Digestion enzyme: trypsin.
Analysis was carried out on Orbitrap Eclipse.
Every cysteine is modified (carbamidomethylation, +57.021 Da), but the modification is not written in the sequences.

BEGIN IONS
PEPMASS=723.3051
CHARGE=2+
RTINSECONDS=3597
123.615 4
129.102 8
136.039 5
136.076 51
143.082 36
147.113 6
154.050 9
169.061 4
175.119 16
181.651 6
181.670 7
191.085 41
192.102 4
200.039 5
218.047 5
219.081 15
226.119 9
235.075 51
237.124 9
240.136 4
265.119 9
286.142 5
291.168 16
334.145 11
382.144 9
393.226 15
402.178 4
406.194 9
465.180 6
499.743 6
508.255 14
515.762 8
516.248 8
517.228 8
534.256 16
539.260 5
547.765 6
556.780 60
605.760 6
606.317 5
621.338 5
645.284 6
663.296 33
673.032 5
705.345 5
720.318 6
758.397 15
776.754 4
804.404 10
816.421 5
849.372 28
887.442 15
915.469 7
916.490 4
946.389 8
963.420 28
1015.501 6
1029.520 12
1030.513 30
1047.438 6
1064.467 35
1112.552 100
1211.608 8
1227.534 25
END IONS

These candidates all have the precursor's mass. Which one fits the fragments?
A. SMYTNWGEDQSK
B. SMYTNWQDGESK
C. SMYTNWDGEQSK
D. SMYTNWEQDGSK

D - SMYTNWEQDGSK. b and y ion matches: 8 for A, 8 for B, 8 for C and 11 for D.

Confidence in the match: high, 99%
Peak annotations: 129.10 y1-H2O; 136.08 imm. Y; 147.11 y1; 191.09 a2; 219.08 b2; 291.17 y3; 382.14 b3; 402.18 internal TNW; 406.19 y4; 465.18 b4-H2O; 517.23 y5-NH3; 534.26 y5; 605.76 y10-NH3²⁺; 645.28 y6-H2O; 663.30 y6; 849.37 y7; 946.39 y8-NH3; 963.42 y8; 1047.44 y9-NH3; 1064.47 y9; 1227.53 y10